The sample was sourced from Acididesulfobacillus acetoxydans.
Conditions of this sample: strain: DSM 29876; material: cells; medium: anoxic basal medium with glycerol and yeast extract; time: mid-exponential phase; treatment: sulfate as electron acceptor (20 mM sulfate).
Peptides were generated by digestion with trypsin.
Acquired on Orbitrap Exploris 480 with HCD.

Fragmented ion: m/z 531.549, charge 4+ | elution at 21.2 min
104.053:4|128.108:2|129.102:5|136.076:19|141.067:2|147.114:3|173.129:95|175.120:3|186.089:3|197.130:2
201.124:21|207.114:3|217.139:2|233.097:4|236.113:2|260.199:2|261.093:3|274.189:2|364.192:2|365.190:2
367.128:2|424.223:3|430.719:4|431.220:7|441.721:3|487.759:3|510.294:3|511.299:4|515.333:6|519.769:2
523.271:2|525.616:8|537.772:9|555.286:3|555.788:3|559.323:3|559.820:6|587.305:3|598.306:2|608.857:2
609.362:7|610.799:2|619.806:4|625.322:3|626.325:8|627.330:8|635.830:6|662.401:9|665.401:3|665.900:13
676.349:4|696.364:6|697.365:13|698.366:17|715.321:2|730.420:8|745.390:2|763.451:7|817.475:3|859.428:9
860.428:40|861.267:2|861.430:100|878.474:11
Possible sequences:
1. AKGLLALDAPVSGGDVGAREAR 60%
Precursor neutral mass: 2122.167 Da
Matched peaks: 537.772 [y11^2]; 635.830 [y13^2]; 587.305 [y12^2]; 175.120 [y1]; 424.223 [y13^3]
Probably mixed in: SIYADSYLK [z=2] - 147.114 [y1]; 201.124 [b2]; 260.199 [y2]; 510.294 [y4]; 625.322 [y5]; 696.364 [y6]; 859.428 [y7]